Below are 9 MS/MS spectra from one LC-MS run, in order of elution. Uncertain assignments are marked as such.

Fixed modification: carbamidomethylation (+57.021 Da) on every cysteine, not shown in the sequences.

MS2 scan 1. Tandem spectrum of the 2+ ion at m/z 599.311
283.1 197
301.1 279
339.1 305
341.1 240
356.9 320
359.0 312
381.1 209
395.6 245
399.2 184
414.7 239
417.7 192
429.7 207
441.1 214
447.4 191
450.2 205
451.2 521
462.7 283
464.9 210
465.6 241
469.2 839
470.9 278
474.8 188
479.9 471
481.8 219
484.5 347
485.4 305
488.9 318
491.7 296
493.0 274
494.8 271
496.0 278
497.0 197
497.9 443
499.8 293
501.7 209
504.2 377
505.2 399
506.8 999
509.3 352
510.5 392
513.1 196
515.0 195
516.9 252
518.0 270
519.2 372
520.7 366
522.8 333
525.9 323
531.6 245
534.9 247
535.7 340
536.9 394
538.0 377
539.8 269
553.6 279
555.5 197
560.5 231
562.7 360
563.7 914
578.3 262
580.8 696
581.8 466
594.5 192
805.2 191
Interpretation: no confident match
Measured neutral mass: 1196.607 Da

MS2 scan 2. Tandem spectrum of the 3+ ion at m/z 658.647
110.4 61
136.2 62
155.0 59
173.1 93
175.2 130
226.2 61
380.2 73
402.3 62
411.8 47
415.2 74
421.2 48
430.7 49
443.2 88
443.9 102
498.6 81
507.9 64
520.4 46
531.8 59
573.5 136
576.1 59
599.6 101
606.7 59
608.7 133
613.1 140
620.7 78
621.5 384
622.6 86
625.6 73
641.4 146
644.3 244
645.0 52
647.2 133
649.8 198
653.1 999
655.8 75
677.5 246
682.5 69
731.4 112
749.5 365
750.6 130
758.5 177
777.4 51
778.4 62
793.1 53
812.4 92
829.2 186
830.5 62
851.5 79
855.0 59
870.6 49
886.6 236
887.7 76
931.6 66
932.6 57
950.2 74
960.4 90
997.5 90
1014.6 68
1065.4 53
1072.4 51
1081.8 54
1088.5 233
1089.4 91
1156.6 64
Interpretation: unidentified
Measured neutral mass: 1972.919 Da

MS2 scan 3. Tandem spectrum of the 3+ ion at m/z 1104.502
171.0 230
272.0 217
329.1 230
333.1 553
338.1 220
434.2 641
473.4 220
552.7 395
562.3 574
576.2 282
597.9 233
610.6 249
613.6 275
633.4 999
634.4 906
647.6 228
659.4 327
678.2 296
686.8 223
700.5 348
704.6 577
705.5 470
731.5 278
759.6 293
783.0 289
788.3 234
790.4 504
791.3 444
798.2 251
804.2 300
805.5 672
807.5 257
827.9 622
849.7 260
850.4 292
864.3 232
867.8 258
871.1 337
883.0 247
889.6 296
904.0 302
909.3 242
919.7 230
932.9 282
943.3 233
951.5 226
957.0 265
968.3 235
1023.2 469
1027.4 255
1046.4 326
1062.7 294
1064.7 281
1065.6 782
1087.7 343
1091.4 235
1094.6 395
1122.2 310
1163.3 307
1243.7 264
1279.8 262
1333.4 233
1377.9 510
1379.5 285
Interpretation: unassigned
Measured neutral mass: 3310.484 Da

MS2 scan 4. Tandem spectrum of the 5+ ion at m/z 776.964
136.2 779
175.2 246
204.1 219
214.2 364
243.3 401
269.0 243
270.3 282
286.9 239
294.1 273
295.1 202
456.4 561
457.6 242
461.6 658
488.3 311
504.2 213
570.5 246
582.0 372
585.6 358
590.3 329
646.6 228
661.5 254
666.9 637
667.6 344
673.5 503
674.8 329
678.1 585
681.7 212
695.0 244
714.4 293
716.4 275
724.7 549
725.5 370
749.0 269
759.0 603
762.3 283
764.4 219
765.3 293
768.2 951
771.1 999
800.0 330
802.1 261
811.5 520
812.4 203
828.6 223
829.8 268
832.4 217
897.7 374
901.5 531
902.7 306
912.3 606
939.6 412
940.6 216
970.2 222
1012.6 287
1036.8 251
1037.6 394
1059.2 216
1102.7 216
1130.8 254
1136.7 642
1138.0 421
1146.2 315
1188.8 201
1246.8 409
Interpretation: no confident match
Measured neutral mass: 3879.784 Da

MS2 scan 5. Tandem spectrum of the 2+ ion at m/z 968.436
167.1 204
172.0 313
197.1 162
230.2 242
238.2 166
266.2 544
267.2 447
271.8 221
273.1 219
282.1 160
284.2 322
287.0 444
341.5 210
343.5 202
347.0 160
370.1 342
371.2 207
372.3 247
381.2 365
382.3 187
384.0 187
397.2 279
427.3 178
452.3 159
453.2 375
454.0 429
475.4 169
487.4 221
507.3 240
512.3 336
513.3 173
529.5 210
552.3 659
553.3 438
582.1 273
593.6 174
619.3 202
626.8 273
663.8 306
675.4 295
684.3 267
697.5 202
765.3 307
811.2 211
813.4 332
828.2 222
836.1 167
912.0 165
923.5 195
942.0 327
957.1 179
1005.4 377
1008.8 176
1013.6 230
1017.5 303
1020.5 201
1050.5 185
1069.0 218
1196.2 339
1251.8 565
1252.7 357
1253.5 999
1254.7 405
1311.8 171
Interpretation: unknown
Measured neutral mass: 1934.857 Da

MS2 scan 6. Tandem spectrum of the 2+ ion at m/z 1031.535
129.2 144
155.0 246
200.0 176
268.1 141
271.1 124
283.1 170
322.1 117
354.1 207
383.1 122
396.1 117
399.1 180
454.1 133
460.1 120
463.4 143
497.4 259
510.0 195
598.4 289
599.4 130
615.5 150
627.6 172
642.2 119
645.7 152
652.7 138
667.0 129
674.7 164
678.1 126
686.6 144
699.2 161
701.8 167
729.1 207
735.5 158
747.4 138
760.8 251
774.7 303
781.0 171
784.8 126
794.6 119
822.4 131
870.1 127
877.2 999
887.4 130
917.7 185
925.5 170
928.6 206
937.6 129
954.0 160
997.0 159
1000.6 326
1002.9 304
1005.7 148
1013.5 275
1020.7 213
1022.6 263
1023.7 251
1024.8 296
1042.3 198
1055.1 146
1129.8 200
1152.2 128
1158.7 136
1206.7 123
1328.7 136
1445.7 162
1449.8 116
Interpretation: unidentified
Measured neutral mass: 2061.055 Da

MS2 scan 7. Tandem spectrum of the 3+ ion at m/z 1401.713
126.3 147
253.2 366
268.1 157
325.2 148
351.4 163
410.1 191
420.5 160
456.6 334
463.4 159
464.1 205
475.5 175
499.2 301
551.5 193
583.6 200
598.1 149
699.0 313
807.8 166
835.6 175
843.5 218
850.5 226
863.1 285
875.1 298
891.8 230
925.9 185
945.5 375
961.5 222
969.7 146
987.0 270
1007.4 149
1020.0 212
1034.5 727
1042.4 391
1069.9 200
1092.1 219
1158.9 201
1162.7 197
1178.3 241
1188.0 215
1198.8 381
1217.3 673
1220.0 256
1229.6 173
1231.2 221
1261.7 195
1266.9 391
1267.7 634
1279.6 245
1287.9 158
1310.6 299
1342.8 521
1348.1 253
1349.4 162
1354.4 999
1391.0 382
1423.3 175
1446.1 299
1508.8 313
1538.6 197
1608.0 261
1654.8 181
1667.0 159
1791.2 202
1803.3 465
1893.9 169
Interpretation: unidentified
Measured neutral mass: 4202.117 Da

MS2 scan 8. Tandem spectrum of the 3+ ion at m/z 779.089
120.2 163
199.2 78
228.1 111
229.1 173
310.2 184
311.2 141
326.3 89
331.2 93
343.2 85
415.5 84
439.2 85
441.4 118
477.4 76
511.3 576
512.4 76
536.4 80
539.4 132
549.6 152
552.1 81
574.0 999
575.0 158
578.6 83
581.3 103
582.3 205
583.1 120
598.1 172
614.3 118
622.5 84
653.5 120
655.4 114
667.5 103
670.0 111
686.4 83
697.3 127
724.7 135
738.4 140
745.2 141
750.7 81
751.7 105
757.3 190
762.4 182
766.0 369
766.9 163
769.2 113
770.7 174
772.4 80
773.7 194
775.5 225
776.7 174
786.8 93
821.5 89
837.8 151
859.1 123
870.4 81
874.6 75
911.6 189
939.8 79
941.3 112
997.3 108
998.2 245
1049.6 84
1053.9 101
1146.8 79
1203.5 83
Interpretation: AISEVLGGALFMPPDLAAAPAPAR (confidence 90%)
Calculated monoisotopic mass: 2334.2406 Da | Share of listed intensity explained: 32% | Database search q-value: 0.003 | Measured neutral mass: 2334.245 Da | Stretches of unproven order: A1-L10, F11-M12, P14-A17, P20-A21, P22-R24
Annotation:
- 120.2: immonium F
- 228.1: y2-H2O
- 229.1: y2-NH3
- 326.3: y3-NH3
- 343.2: y3
- 511.3: y5
- 512.4: y5 13C
- 574.0: y12++
- 582.3: y6
- 653.5: y7
- 911.6: b10
- 997.3: b21++
- 1049.6: y11
- 1146.8: y12

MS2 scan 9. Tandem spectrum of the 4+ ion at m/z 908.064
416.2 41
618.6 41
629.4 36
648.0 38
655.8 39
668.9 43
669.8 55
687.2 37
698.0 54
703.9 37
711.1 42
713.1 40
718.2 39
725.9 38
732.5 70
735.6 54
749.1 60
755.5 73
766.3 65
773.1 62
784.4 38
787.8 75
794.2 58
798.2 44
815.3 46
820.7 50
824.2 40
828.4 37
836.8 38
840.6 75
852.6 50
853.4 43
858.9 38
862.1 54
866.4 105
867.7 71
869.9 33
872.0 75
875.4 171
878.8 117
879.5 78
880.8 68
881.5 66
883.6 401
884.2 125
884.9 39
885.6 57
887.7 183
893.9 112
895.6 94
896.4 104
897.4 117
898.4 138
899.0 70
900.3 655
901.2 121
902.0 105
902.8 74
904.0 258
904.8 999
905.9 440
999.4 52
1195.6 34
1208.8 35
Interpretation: no reliable match
Measured neutral mass: 3628.227 Da

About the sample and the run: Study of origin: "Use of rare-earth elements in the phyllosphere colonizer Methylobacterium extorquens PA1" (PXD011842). The sample originates from Methylorubrum extorquens PA1. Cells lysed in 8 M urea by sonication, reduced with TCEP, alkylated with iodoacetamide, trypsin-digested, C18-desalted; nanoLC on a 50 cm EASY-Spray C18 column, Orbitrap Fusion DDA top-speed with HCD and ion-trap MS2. Sample conditions: strain: PA1; material: bacterial cells; setting: in planta (Arabidopsis thaliana phyllosphere). The peptides come from proteins digested with trypsin. Fragmentation by HCD; spectra measured on Orbitrap Fusion. Fragment masses are of low resolution, good to about 0.5 m/z.